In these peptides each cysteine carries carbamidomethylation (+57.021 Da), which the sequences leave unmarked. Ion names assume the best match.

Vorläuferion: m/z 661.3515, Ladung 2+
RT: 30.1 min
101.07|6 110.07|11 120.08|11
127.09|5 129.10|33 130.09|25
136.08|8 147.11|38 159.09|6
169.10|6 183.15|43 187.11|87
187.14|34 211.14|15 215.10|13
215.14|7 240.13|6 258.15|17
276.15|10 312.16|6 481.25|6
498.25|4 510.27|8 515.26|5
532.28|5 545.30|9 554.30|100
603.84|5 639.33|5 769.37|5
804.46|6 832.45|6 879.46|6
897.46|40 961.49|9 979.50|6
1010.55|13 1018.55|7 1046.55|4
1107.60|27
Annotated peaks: no ion series assigned
Proposed sequence: no peptide assigned
Observed mass: 1320.688 Da

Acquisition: The sample comes from Salmo salar. The sample: material: blood serum. Proteolysis was carried out with trypsin. Instrument used: Q Exactive. Fragmentation used: HCD.